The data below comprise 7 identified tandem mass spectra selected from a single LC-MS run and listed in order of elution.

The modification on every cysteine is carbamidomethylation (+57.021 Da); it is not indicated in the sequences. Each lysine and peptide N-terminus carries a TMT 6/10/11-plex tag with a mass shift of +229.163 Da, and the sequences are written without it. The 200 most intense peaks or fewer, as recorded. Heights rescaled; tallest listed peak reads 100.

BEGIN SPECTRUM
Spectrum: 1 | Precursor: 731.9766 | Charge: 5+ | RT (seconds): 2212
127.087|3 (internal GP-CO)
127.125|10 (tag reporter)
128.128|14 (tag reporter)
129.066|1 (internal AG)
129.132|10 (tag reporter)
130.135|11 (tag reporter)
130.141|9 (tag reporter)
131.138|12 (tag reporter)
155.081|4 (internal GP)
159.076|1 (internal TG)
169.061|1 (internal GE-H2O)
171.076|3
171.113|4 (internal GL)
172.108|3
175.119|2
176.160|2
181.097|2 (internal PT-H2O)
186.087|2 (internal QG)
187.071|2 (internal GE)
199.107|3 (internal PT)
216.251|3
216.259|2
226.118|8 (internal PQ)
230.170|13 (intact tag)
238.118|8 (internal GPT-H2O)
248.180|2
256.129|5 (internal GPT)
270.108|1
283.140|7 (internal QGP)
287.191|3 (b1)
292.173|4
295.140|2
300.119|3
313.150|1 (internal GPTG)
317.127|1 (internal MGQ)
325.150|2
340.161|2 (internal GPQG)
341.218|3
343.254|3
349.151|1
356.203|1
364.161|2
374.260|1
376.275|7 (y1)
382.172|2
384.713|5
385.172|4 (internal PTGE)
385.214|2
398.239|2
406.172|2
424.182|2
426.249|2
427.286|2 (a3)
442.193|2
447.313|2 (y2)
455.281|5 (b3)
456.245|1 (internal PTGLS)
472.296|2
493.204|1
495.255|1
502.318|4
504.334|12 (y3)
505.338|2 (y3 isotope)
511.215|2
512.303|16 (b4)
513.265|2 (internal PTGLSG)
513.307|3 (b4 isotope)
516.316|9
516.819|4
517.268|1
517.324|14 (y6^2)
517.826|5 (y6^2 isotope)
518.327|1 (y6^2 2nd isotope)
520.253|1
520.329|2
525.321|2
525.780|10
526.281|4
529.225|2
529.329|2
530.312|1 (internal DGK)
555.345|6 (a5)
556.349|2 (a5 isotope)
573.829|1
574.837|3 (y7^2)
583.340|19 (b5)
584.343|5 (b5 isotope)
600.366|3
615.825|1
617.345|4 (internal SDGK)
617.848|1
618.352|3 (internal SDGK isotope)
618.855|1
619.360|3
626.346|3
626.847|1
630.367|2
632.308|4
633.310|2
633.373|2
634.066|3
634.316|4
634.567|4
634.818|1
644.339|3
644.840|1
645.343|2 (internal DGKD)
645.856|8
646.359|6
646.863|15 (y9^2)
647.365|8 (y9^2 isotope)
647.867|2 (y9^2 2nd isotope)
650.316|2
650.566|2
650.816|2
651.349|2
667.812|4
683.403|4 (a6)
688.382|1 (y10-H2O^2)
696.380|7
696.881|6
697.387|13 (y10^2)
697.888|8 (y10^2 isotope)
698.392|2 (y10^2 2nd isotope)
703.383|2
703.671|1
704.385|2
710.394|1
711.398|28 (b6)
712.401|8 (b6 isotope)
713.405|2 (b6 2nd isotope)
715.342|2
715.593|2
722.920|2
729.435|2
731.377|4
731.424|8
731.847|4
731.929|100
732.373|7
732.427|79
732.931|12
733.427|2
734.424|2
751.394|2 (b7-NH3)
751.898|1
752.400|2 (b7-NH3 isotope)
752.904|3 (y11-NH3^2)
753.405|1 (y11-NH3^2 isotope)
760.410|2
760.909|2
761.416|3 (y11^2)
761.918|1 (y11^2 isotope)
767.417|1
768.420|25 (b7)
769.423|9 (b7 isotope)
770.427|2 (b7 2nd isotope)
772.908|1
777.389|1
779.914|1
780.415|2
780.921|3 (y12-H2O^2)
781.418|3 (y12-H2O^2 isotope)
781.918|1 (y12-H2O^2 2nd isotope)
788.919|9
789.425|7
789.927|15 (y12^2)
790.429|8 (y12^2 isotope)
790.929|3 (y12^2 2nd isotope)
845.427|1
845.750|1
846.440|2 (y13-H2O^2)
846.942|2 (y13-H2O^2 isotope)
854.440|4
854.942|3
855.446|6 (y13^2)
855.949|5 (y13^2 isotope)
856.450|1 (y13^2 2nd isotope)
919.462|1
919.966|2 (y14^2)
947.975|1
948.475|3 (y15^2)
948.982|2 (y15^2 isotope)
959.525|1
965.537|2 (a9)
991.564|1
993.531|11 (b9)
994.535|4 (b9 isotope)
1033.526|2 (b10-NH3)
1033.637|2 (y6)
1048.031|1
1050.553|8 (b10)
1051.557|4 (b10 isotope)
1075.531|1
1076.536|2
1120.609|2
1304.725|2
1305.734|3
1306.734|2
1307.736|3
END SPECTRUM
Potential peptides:
#1 GPAGAQGPQGPTGLSGPTGEMGQTGSDGKDGAK - almost certain
Monoisotopic mass: 3654.8516 Da
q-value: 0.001
Order not fixed by the main ion series: P2-A3, P8-Q9, P11-T18, G25-S26, G28-D30

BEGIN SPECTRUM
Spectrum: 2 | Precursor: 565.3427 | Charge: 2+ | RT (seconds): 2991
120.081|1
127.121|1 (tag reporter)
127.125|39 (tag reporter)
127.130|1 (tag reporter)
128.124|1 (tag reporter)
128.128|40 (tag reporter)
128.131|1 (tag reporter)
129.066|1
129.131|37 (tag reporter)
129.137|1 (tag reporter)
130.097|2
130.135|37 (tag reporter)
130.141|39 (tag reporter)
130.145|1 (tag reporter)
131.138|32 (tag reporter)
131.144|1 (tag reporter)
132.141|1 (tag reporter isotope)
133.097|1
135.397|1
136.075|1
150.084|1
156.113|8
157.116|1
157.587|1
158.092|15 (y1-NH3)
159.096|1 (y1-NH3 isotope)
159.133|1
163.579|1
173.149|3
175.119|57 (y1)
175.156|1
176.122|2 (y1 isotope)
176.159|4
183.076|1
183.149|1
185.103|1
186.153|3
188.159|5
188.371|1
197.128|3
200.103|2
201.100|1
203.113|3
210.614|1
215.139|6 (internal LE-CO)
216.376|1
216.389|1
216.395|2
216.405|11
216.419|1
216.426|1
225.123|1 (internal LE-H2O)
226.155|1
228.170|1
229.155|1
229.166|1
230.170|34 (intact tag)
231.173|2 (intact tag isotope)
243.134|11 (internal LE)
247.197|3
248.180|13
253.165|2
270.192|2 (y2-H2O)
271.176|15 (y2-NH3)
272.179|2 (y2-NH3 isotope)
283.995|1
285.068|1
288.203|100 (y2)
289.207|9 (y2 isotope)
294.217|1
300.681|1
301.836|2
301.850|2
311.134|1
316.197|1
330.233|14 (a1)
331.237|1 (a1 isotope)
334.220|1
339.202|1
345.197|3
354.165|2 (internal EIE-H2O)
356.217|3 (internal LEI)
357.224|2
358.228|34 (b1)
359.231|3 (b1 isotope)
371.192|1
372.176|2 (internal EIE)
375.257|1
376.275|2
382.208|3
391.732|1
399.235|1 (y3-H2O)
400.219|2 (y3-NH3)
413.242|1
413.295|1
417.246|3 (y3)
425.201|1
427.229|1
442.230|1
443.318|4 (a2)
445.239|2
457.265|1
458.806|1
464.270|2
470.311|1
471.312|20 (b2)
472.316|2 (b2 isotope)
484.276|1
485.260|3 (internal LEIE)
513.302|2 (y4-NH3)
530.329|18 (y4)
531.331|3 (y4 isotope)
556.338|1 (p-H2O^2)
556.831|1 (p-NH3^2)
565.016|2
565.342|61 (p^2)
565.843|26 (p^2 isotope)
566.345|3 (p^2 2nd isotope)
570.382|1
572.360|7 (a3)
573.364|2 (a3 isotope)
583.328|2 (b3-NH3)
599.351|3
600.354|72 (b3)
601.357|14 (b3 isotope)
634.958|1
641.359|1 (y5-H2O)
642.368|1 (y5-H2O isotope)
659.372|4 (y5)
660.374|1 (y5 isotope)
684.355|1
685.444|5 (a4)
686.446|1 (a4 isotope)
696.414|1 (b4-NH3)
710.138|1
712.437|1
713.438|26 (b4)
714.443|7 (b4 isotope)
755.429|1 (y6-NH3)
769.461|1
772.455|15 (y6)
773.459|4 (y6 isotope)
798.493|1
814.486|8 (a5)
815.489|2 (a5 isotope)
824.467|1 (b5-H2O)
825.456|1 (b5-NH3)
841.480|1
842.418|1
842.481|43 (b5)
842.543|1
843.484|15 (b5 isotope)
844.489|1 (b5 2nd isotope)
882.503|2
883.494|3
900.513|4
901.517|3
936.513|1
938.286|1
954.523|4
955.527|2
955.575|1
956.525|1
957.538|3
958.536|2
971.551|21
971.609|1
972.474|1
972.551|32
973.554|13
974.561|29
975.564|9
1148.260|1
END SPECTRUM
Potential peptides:
#1 QLEIEIR - almost certain
Monoisotopic mass: 1128.6706 Da
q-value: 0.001
Order not fixed by the main ion series: none

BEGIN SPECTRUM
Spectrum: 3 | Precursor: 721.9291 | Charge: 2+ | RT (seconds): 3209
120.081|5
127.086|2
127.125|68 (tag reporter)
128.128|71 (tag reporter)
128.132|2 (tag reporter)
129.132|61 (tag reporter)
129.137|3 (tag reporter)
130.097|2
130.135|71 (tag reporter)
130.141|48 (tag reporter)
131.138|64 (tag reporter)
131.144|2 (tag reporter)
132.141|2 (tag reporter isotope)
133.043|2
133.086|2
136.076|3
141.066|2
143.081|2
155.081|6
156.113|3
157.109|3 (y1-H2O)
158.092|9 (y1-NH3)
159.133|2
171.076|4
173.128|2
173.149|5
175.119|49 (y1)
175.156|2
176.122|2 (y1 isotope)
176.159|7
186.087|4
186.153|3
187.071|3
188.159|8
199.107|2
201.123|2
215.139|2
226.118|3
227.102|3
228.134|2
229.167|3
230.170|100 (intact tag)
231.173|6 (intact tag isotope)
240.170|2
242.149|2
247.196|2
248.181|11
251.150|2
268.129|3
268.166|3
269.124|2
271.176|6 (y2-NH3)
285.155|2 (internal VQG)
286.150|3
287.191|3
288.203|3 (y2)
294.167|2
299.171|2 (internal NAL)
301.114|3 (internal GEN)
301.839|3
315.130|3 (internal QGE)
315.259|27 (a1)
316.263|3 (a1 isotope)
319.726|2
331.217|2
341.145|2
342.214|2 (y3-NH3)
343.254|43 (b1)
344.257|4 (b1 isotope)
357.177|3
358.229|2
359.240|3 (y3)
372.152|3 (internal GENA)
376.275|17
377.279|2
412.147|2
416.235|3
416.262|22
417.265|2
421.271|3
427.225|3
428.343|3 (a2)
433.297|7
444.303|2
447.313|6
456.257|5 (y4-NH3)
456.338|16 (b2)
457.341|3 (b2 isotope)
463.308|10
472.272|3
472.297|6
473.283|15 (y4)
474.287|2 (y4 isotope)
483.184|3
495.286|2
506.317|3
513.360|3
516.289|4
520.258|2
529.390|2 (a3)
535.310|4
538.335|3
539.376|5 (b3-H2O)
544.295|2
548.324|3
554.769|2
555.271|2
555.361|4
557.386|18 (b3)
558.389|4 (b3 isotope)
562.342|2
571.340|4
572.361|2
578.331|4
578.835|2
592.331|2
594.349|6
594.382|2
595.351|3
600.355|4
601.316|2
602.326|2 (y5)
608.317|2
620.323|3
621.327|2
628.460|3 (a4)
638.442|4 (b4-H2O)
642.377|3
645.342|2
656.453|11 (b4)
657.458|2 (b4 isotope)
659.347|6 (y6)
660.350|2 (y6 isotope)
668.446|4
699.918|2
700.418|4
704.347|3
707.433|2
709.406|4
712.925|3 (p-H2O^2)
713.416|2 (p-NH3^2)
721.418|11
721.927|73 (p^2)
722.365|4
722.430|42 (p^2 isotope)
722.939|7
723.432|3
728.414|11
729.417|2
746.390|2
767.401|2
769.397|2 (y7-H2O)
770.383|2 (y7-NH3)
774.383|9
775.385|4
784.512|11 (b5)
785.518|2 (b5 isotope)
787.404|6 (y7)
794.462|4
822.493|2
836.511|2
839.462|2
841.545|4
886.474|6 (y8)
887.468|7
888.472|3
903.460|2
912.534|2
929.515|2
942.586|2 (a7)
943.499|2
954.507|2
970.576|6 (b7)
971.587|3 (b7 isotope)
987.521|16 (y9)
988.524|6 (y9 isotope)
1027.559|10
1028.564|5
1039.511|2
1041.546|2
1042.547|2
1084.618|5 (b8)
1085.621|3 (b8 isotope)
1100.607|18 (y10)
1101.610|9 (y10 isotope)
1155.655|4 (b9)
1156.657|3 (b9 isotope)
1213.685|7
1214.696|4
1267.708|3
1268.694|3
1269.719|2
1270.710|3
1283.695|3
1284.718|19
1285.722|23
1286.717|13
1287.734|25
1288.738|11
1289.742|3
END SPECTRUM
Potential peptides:
#1 LLTVQGENALR - almost certain
Monoisotopic mass: 1441.8456 Da
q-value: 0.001
Order not fixed by the main ion series: none

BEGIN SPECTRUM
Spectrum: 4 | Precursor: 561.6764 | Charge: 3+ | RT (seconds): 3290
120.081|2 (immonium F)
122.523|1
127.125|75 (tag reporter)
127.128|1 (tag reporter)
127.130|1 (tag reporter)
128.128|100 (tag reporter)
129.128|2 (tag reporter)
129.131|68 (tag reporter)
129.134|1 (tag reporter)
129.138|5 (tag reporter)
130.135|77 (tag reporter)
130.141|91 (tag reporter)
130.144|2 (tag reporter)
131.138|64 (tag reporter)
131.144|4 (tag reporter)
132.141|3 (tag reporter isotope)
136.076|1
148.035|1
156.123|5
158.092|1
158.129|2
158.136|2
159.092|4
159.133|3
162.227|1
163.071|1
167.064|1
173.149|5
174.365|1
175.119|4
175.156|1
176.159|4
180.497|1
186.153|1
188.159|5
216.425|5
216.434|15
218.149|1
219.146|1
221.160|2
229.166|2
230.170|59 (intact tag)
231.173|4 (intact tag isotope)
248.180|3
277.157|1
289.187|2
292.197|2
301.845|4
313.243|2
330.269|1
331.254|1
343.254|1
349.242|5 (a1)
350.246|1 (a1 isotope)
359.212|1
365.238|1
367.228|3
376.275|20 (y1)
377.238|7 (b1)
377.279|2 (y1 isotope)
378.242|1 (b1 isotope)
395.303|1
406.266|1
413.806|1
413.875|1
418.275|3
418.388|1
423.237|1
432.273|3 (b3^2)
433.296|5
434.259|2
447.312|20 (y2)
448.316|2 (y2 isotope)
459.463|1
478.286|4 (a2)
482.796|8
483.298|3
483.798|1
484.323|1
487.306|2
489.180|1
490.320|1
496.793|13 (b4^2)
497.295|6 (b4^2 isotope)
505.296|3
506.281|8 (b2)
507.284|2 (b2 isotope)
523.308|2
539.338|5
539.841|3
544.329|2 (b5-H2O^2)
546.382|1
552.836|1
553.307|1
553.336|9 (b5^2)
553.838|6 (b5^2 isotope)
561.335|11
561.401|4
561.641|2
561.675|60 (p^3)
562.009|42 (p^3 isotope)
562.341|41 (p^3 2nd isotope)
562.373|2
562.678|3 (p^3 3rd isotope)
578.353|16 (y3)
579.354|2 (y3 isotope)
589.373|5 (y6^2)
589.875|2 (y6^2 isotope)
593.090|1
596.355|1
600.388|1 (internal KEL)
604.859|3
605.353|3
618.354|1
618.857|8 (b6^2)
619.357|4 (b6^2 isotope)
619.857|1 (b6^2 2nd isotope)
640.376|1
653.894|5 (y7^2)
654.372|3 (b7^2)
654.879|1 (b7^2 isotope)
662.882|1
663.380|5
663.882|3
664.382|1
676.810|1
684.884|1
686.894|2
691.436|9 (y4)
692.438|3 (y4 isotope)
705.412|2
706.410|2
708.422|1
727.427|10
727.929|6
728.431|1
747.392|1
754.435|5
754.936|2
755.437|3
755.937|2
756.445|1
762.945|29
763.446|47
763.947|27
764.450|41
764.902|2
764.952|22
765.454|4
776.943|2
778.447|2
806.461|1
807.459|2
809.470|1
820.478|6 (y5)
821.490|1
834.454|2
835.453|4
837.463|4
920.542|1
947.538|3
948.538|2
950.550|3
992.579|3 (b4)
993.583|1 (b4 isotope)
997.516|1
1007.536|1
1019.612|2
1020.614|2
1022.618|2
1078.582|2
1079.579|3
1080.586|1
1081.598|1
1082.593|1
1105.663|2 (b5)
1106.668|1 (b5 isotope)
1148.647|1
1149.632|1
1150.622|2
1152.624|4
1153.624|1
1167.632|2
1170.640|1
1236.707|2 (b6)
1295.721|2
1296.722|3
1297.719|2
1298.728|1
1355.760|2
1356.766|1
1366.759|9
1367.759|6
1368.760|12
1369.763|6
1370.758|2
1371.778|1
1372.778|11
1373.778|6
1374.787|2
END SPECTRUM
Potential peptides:
#1 FEKELMAK - almost certain
Monoisotopic mass: 1682.0045 Da
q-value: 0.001
Order not fixed by the main ion series: none

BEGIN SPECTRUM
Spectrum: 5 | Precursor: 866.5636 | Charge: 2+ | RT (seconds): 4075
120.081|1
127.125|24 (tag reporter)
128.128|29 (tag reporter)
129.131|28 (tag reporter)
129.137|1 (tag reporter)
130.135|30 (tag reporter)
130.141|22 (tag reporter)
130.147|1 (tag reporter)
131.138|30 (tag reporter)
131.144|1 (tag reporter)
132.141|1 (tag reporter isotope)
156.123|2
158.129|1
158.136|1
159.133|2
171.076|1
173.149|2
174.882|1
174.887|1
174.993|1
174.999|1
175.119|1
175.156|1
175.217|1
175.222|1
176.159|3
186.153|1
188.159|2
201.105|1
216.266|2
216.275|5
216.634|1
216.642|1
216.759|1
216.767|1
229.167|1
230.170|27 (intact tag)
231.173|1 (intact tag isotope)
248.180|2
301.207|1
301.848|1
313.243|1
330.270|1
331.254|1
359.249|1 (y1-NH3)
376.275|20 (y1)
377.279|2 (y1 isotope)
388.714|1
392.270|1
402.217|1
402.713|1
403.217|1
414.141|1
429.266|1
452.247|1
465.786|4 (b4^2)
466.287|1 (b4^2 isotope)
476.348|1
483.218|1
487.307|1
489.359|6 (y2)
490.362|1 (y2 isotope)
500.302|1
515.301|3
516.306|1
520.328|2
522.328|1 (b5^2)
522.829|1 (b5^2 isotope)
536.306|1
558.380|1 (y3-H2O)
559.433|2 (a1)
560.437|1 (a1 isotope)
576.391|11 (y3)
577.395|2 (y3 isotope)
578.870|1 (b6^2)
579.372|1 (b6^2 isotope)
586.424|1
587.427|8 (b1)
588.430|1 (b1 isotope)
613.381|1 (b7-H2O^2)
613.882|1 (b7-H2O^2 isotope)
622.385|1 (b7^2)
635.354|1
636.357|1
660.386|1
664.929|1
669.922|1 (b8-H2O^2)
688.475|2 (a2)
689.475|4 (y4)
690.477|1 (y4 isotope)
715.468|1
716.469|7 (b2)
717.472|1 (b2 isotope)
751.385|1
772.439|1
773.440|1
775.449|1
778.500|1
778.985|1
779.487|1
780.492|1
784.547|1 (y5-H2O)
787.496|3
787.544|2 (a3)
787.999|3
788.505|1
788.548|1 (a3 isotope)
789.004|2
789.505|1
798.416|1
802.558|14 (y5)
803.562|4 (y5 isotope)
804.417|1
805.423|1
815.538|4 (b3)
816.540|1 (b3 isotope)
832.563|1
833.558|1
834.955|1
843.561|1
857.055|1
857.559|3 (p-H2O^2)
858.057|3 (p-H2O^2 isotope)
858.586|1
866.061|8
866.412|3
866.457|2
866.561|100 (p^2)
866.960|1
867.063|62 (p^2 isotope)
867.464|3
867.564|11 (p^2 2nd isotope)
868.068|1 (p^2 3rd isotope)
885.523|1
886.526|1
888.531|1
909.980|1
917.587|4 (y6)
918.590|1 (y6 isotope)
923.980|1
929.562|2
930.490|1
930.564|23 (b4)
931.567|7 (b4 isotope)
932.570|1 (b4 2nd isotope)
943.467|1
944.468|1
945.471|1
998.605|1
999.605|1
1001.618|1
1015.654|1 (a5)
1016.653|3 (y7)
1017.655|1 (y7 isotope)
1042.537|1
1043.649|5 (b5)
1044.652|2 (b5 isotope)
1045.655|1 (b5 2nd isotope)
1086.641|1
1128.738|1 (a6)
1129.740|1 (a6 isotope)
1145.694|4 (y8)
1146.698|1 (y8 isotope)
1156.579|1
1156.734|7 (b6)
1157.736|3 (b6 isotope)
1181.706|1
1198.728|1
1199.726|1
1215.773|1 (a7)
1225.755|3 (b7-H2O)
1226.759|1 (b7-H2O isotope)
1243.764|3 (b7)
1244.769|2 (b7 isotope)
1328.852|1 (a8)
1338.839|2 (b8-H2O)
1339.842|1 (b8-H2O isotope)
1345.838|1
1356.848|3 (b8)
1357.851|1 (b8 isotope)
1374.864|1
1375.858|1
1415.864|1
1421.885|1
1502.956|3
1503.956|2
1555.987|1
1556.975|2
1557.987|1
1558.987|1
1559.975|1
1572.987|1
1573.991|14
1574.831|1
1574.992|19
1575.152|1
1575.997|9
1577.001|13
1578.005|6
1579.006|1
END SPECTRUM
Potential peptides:
#1 KEVDLLSLK - almost certain
Monoisotopic mass: 1731.1115 Da
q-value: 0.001
Order not fixed by the main ion series: none

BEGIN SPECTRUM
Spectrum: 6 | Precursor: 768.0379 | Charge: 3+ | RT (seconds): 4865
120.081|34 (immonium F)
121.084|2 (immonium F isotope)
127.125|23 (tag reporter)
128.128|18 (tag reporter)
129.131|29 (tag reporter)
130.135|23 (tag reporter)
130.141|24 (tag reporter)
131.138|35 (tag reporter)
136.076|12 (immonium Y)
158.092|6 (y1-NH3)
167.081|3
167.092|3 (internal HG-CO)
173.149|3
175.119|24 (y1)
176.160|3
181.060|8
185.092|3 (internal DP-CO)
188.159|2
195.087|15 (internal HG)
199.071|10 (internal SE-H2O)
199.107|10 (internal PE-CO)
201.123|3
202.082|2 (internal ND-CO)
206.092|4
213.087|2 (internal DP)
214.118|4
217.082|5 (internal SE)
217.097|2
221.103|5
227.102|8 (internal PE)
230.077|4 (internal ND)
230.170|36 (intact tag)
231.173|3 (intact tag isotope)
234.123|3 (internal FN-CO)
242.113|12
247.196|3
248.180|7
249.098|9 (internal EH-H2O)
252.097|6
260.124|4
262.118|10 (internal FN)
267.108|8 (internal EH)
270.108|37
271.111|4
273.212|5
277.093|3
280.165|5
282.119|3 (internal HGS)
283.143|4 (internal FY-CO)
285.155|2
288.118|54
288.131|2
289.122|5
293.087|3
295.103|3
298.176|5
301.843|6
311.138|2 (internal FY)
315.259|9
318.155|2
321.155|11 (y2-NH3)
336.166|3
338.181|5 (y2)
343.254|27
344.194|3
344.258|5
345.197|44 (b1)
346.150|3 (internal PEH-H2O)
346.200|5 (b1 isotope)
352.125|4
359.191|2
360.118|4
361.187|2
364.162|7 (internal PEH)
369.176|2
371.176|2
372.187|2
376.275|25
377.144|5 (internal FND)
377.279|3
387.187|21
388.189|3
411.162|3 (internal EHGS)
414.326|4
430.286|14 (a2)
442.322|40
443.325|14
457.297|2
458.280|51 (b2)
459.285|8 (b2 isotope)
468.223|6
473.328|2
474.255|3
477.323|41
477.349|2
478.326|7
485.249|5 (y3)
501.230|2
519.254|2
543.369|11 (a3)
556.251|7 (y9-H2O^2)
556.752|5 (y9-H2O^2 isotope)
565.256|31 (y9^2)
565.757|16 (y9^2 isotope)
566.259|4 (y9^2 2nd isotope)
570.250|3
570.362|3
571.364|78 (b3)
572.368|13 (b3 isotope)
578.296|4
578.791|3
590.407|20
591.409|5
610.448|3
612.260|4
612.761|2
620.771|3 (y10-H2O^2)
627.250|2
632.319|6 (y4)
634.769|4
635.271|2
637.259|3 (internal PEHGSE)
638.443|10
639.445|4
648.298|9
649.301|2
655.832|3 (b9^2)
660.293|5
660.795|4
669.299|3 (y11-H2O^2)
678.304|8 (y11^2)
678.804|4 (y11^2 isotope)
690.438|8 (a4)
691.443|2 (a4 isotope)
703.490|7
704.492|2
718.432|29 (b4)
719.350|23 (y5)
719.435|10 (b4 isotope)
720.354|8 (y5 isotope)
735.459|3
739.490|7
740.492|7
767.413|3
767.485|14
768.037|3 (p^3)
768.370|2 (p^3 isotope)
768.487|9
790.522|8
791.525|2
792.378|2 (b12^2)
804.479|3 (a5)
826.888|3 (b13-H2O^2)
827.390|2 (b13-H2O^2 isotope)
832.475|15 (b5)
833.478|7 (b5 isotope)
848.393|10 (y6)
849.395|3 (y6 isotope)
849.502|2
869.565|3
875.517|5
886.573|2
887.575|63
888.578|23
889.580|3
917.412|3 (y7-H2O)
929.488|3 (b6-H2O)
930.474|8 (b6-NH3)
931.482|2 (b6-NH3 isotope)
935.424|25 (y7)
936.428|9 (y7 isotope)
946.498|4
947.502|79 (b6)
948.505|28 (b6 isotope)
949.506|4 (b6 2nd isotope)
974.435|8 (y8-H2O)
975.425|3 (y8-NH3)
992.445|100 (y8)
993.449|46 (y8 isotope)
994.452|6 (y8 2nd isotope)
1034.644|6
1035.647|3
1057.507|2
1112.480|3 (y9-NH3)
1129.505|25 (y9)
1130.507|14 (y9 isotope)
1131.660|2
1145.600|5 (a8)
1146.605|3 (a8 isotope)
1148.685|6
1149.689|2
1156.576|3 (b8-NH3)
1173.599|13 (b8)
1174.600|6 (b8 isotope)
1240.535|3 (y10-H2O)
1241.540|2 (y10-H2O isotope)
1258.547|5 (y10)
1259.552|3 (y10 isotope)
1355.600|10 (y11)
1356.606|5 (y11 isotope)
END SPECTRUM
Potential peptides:
#1 DLLFNDPEHGSESFFYR - almost certain
Monoisotopic mass: 2301.0905 Da
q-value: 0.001
Order not fixed by the main ion series: none

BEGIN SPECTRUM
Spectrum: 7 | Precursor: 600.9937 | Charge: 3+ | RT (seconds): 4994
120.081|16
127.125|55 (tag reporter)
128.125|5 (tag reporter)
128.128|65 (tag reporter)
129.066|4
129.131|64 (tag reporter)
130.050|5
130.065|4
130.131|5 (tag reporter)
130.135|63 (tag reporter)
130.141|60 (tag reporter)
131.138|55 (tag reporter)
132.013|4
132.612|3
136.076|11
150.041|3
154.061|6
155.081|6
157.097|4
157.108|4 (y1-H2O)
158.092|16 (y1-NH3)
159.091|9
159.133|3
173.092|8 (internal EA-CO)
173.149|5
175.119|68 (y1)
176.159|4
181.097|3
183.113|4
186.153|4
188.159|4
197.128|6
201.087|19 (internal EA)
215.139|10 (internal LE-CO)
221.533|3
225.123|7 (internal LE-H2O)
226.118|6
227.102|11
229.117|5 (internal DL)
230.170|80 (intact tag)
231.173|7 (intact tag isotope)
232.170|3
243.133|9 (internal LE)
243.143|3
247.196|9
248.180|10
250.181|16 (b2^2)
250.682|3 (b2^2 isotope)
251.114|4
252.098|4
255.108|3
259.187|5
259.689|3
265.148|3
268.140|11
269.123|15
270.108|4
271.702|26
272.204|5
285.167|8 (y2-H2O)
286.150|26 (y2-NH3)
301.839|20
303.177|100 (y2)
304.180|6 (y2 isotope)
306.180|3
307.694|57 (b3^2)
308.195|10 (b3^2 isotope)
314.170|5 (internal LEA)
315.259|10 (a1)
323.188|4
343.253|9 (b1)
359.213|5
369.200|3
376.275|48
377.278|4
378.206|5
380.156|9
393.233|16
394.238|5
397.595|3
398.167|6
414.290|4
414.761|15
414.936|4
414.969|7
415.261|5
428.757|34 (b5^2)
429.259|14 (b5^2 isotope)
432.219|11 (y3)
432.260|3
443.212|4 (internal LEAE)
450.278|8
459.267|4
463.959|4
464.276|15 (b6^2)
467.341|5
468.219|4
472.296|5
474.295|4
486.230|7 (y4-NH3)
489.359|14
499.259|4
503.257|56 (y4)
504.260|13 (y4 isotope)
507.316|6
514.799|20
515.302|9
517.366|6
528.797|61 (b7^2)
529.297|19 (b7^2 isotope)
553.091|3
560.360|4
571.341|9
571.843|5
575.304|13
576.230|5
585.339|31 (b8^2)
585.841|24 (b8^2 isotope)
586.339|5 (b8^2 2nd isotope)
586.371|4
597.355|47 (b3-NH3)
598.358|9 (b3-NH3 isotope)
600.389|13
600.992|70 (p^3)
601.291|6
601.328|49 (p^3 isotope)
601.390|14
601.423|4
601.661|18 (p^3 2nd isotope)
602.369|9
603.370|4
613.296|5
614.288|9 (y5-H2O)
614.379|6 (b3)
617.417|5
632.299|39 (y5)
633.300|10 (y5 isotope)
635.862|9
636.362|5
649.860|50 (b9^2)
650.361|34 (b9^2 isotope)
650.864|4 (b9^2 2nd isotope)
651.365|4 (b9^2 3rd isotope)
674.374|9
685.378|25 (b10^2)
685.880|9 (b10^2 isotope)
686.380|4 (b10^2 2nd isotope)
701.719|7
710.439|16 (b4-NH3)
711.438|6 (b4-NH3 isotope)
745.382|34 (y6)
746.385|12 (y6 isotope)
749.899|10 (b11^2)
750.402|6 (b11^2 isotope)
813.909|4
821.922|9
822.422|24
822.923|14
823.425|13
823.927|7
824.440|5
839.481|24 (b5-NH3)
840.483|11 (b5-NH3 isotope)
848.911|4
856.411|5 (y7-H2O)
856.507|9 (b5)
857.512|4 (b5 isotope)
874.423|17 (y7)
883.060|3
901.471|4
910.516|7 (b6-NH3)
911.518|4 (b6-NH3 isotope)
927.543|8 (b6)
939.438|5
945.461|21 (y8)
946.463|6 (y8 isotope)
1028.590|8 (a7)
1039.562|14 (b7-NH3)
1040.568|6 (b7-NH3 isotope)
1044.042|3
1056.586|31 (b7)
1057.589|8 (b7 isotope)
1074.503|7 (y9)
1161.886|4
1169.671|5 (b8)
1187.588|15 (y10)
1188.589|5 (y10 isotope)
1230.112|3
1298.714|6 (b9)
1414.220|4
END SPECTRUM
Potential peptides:
#1 IRDLEAELEAEQR - almost certain
Monoisotopic mass: 1799.9580 Da
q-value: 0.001
Order not fixed by the main ion series: none

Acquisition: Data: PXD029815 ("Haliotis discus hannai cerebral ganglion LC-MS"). The biological material was derived from Haliotis discus hannai. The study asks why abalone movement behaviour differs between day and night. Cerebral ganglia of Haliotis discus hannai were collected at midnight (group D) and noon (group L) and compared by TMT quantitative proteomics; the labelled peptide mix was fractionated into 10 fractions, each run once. Recorded for this sample: run type: fraction series; material: cerebral ganglion; time of day: 00:00 (group D) and 12:00 (group L) mixed in TMT set. The protease here was trypsin. Instrument: LTQ FT (fragmentation by HCD).